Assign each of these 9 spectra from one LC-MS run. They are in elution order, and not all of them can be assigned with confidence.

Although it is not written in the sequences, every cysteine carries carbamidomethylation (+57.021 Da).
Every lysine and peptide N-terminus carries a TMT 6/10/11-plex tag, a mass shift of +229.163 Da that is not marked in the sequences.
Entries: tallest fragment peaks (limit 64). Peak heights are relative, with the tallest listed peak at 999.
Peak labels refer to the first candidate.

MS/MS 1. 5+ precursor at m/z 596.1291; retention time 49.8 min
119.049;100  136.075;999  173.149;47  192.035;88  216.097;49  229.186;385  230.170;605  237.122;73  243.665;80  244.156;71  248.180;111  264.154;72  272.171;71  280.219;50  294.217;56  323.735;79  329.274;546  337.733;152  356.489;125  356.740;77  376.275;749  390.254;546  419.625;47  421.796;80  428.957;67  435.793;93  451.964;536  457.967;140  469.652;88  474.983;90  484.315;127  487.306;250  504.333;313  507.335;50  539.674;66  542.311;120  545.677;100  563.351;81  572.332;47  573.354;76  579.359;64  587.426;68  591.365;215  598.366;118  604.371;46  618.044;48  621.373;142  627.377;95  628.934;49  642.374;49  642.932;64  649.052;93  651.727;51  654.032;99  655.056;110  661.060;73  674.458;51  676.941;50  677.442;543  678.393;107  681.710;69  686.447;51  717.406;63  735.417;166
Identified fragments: y1+ +K (376.275), y2+ +Q (504.333), y3+ +S (591.365), y4+ +S (678.393), y5+ +G (735.417), b1+ +K (587.426), b1++ (294.217), b2+ +S (674.458), b2++ (337.733), b4++ +PV (435.793), b6++ +GK (642.932), b6+++ (428.957), y2-NH3+ (487.306), y2-NH3++ (244.156), y3-H2O+ (573.354), y5-H2O+ (717.406), b7-H3PO4++ (677.442), int SQ (216.097), imm. Y (136.075), cleaved tag (230.170)
Call: KSPVGKS[Phospho]PPSTGSTYGSSQK
How sure: favoured
Runners-up: KSPVGKSPPSTGSTY[Phospho]GSSQK, outside chance; KSPVGKSPPS[Phospho]TGSTYGSSQK, outside chance; KSPVGKSPPSTGST[Phospho]YGSSQK, outside chance
The peaks do not settle the modification site.

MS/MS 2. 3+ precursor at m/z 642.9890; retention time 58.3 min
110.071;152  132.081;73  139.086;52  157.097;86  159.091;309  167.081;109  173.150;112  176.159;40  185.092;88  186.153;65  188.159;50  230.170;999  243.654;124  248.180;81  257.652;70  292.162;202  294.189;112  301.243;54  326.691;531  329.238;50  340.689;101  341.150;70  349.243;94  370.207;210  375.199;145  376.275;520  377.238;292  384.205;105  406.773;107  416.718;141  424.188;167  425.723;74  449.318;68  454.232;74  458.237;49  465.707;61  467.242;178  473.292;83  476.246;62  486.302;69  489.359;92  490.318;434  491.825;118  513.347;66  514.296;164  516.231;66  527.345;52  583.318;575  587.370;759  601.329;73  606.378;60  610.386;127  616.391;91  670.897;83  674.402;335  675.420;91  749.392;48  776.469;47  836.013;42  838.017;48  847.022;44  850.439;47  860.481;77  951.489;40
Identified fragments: y1+ +K (376.275), y2+ +N (490.318), y3+ +P (587.370), y3++ (294.189), y4+ +S (674.402), y5+ +W (860.481), b1+ +F (377.238), b2+ +H (514.296), b2++ (257.652), b3++ +S[Phospho] (341.150), y2-NH3+ (473.292), b3-H3PO4+ (583.318), b3-H3PO4++ (292.162), b4-H3PO4++ (340.689), b5-H3PO4++ (384.205), b5-H2O++ (424.188), a1+ (349.243), a2+ (486.302), int PS-CO (157.097), int PS-H2O (167.081), int PS (185.092), imm. H (110.071), imm. W (159.091), cleaved tag (230.170)
Call: FHS[Phospho]PSTTWSPNK
How sure: secure

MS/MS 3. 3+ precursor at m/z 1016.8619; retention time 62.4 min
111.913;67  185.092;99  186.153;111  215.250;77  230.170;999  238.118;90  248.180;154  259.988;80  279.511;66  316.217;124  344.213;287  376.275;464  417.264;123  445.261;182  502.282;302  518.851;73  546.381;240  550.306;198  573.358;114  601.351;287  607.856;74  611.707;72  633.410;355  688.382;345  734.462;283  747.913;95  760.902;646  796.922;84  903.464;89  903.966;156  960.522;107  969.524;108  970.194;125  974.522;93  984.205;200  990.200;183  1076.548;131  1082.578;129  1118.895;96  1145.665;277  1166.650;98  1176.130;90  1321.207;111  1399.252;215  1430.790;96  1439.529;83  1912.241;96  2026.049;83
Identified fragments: y1+ +K (376.275), y3+ +GL (546.381), y4+ +S (633.410), y5+ +T (734.462), y9+ (1145.665), b1+ +N (344.213), b2+ +T (445.261), b3+ +G (502.282), b4+ +V (601.351), b5+ +S (688.382), b9++ (550.306), y10-H2O++ (607.856), b9-NH3+ (1082.578), b14-H3PO4++ (760.902), b17-H3PO4++ (903.464), a1+ (316.217), a2+ (417.264), a4+ (573.358), precursor-H3PO4+++ (984.205), int SP (185.092), cleaved tag (230.170), b17-H3PO4++ isotope (903.966)
Call: NTGVSPASRPSPGT[Phospho]PTSPSNLTSGLK
How sure: favoured
Runners-up: NTGVSPASRPS[Phospho]PGTPTSPSNLTSGLK, outside chance
The peaks do not settle the modification site.

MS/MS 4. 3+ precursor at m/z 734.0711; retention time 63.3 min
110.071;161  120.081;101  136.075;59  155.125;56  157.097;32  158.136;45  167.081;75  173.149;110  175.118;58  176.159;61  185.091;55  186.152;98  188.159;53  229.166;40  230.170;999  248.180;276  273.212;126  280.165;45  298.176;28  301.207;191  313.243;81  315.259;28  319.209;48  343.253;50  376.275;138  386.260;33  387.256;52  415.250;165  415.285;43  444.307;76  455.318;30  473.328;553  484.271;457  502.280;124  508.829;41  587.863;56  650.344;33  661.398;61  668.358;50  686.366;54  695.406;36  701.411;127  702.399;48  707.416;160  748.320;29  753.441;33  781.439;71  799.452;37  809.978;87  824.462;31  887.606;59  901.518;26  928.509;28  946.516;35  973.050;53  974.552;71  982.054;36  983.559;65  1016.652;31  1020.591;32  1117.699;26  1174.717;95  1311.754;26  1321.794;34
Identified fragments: y1+ +K (376.275), y2+ +P (473.328), y4+ +GK (887.606), y4++ (444.307), y5+ +E (1016.652), y5++ (508.829), y6+ +T (1117.699), y7+ +G (1174.717), y7++ (587.863), y8+ +F (1321.794), y8++ (661.398), y11++ +PSL (809.978), b1+ +A (301.207), b2+ +N (415.250), y2-H2O+ (455.318), y13-H3PO4++ (901.518), b3-H3PO4+ (484.271), b5-H3PO4+ (668.358), b5-H2O+ (748.320), b6-H3PO4+ (781.439), b7-H3PO4+ (928.509), a1+ (273.212), a2+ (387.256), precursor-H3PO4+++ (701.411), int PS-CO (157.097), int PS-H2O (167.081), int PS (185.091), int PSL-H2O (280.165), int PSL (298.176), int GK (415.285), imm. F (120.081), cleaved tag (230.170)
Call: ANS[Phospho]PSLFGTEGKPK
How sure: probable
Runners-up: ANSPS[Phospho]LFGTEGKPK, outside chance
The peaks do not settle the modification site.

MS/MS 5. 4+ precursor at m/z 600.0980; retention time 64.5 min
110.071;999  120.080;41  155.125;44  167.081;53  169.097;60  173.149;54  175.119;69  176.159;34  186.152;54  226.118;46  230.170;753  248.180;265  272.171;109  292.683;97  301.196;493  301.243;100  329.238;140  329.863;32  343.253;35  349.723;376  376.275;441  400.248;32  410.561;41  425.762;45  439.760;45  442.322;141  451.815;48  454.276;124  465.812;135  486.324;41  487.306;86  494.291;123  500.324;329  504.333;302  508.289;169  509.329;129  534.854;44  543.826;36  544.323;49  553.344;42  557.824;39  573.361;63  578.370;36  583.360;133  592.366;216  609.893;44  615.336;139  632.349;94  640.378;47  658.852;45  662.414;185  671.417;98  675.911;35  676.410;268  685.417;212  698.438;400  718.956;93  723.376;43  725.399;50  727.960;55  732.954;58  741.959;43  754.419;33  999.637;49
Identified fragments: y1+ +K (376.275), y2+ +Q (504.333), y3++ +P (301.196), y4+ +P (698.438), y4++ (349.723), b1+ +V (329.238), b2+ +L (442.322), b3+ +M (573.361), b4++ +K (465.812), b5++ +S (509.329), b9++ (725.399), y2-H2O+ (486.324), y2-NH3+ (487.306), y3-NH3++ (292.683), b5-H2O+ (999.637), b5-H2O++ (500.324), b7-H3PO4++ (592.366), b7-H2O++ (632.349), b9-H3PO4++ (676.410), b10-H3PO4++ (732.954), a1+ (301.243), int PA (169.097), int PQ (226.118), imm. H (110.071), cleaved tag (230.170)
Call: VLMKSPS[Phospho]PALHPPQK
How sure: uncertain
Runners-up: VLMKS[Phospho]PSPALHPPQK, uncertain
The peaks do not settle the modification site.

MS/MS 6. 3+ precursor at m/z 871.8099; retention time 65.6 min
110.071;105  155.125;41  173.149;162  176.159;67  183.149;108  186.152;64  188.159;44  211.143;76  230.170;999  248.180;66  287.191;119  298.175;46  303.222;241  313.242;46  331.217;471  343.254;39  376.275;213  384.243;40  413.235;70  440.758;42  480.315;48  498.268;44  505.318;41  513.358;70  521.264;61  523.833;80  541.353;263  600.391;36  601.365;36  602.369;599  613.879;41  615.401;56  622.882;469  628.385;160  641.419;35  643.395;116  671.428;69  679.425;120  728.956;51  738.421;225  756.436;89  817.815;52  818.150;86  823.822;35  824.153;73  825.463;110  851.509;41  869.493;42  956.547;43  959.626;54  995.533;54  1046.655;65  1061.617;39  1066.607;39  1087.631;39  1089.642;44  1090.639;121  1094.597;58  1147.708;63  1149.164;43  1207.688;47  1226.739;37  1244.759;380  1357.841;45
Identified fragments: y1+ +K (376.275), y2+ +E (505.318), y3+ +P (602.369), y4+ +K (959.626), y4++ (480.315), y5+ +S (1046.655), y5++ (523.833), y6+ +T (1147.708), y7+ +P (1244.759), y7++ (622.882), y8+ +L (1357.841), y8++ (679.425), y9++ +V (728.956), b1+ +T (331.217), b3+ +PL (541.353), b4+ +S (628.385), b5+ +Q (756.436), y7-H2O+ (1226.739), y7-H2O++ (613.879), b6-H3PO4+ (825.463), a1+ (303.222), a3+ (513.358), a4+ (600.391), int PL-CO (183.149), int PL (211.143), int PLS (298.175), int PTSK (643.395), int PTSKPE (869.493), cleaved tag (230.170)
Call: TPLSQS[Phospho]M[Oxidation]SVLPTSKPEK
How sure: probable
Runners-up: TPLSQSM[Oxidation]S[Phospho]VLPTSKPEK, outside chance
The peaks do not settle the modification site.

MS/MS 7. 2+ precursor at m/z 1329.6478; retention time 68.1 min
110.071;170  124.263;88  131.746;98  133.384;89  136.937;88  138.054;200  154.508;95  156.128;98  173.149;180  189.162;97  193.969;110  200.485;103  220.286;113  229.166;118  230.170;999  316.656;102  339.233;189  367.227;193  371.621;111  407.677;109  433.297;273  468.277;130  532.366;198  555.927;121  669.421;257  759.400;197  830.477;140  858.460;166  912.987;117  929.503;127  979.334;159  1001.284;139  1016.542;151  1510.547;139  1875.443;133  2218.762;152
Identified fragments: y2+ +GK (433.297), y3+ +V (532.366), y4+ +H (669.421), b1+ +H (367.227), b2+ +T (468.277), b5+ +FSG (759.400), b6+ +V (858.460), b7+ +A (929.503), b8+ +S (1016.542), a1+ (339.233), a6+ (830.477), imm. H (110.071), cleaved tag (230.170)
Call: HTFSGVASVES[Phospho]SSGEAFHVGK
How sure: outside chance
Runners-up: HTFSGVASVESSS[Phospho]GEAFHVGK, outside chance; HTFSGVASVESS[Phospho]SGEAFHVGK, outside chance; HTFSGVAS[Phospho]VESSSGEAFHVGK, outside chance
The peaks do not settle the modification site.

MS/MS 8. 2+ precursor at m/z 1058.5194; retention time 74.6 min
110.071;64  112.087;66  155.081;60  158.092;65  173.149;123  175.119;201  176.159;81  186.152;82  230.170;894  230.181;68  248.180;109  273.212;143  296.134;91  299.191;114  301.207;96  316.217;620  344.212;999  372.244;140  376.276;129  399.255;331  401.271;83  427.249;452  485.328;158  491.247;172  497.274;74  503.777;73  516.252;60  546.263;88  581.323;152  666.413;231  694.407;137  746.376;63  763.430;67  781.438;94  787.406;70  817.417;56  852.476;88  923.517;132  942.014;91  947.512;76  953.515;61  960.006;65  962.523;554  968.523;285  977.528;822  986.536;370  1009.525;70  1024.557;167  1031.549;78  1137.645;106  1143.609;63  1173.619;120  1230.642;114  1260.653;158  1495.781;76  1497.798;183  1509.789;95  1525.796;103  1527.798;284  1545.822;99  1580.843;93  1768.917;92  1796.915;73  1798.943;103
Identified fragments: y1+ +R (175.119), b1+ +N (344.212), b2+ +M[Oxidation] (491.247), y1-NH3+ (158.092), y6-H3PO4+ (546.263), y8-H3PO4+ (746.376), y9-H3PO4+ (817.417), y11-H3PO4+ (1031.549), y13-H3PO4+ (1173.619), y14-H3PO4+ (1260.653), y17-H3PO4+ (1527.798), b2-CH4SO+ (427.249), b4-CH4SO+ (581.323), b5-CH4SO+ (694.407), b6-CH4SO+ (781.438), b7-CH4SO+ (852.476), b8-CH4SO+ (923.517), b9-CH4SO+ (1024.557), b10-CH4SO+ (1137.645), a1+ (316.217), precursor-H3PO4++ (1009.525), int PGLSAA (497.274), imm. R-NH3 (112.087), cleaved tag (230.170)
Call: NM[Oxidation]PGLSAATLASLGGTSS[Phospho]R
How sure: uncertain
Runners-up: NM[Oxidation]PGLSAATLASLGGTS[Phospho]SR, outside chance; NM[Oxidation]PGLSAATLASLGGT[Phospho]SSR, outside chance
The peaks do not settle the modification site.

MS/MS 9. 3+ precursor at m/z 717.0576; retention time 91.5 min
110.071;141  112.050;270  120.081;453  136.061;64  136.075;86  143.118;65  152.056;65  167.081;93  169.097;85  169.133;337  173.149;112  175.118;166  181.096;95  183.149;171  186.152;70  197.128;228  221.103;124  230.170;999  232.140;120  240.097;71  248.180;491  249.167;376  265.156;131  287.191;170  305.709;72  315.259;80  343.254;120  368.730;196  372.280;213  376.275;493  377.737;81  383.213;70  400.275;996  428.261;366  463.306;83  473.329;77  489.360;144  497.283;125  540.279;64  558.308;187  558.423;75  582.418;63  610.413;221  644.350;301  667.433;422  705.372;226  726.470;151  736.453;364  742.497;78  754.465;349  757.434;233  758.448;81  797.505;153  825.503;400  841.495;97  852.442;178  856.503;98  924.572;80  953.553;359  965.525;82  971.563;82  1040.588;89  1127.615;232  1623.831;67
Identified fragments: y1+ +R (175.118), y2+ +G (232.140), y4+ +PV (428.261), b1+ +G (287.191), b2+ +L (400.275), b4+ +PL (610.413), b5+ +G (667.433), b6+ +S (754.465), b7+ +A (825.503), b8+ +V (924.572), y5-H3PO4+ (497.283), y6-H3PO4+ (644.350), y7-H3PO4+ (757.434), y8-H3PO4+ (856.503), y9-H3PO4+ (953.553), y10-H3PO4+ (1040.588), y11-H3PO4+ (1127.615), b6-H2O+ (736.453), a2+ (372.280), a4+ (582.418), a6+ (726.470), a7+ (797.505), int PV-CO (169.133), int PV (197.128), imm. F (120.081), cleaved tag (230.170)
Call: GLPLGSAVSSPVLFS[Phospho]PVGR
How sure: secure

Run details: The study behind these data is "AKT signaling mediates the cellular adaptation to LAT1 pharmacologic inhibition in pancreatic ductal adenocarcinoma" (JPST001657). Species of origin: Homo sapiens. The protease used was trypsin. The experiment used Q Exactive as its mass spectrometer.